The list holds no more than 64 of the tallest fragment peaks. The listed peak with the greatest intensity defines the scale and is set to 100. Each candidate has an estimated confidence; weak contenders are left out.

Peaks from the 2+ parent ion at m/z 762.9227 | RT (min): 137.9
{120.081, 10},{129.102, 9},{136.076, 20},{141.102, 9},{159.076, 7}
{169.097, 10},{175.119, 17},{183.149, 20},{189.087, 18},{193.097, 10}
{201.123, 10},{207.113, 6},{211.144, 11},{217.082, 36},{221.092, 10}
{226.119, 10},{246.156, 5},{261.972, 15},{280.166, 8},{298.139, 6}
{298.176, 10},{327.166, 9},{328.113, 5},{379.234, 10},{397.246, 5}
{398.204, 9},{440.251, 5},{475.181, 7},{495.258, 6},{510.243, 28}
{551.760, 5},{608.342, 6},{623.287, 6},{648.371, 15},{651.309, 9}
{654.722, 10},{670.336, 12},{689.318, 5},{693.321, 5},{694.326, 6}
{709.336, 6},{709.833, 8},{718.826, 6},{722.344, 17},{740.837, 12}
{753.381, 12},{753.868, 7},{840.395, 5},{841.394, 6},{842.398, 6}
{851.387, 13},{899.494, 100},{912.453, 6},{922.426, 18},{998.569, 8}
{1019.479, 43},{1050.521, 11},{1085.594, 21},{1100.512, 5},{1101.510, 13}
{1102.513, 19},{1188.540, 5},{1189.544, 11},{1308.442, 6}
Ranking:
  TGAPISVPVGEATLGR [high, 90%]
Molecular formula: C66H113N19O22; Explained intensity: 28%; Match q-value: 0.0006
Fragment matches:
{120.081, 10} = unknown,{129.102, 9} = unknown,{136.076, 20} = unknown,{141.102, 9} = unknown,{159.076, 7} = b2
{169.097, 10} = unknown,{175.119, 17} = y1,{183.149, 20} = unknown,{189.087, 18} = unknown,{193.097, 10} = unknown
{201.123, 10} = unknown,{207.113, 6} = unknown,{211.144, 11} = unknown,{217.082, 36} = unknown,{221.092, 10} = unknown
{226.119, 10} = GAP internal,{246.156, 5} = unknown,{261.972, 15} = unknown,{280.166, 8} = PIS-H2O internal,{298.139, 6} = unknown
{298.176, 10} = PIS internal,{327.166, 9} = b4,{328.113, 5} = unknown,{379.234, 10} = unknown,{397.246, 5} = PISV internal
{398.204, 9} = unknown,{440.251, 5} = b5,{475.181, 7} = unknown,{495.258, 6} = unknown,{510.243, 28} = unknown
{551.760, 5} = unknown,{608.342, 6} = b7-H2O,{623.287, 6} = unknown,{648.371, 15} = y13 2+,{651.309, 9} = unknown
{654.722, 10} = unknown,{670.336, 12} = unknown,{689.318, 5} = unknown,{693.321, 5} = unknown,{694.326, 6} = unknown
{709.336, 6} = unknown,{709.833, 8} = unknown,{718.826, 6} = unknown,{722.344, 17} = unknown,{740.837, 12} = unknown
{753.381, 12} = unknown,{753.868, 7} = unknown,{840.395, 5} = unknown,{841.394, 6} = unknown,{842.398, 6} = unknown
{851.387, 13} = unknown,{899.494, 100} = y9,{912.453, 6} = unknown,{922.426, 18} = unknown,{998.569, 8} = y10
{1019.479, 43} = unknown,{1050.521, 11} = unknown,{1085.594, 21} = y11,{1100.512, 5} = unknown,{1101.510, 13} = unknown
{1102.513, 19} = unknown,{1188.540, 5} = unknown,{1189.544, 11} = unknown,{1308.442, 6} = unknown

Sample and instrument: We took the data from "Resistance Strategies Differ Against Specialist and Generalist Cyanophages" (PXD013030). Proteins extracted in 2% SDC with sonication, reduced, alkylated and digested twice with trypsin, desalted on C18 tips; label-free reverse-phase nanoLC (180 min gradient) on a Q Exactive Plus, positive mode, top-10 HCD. Experimental condition: organism: Synechococcus; treatment: cyanophage infection. Digestion protease: trypsin. MS2 fragmentation method: HCD.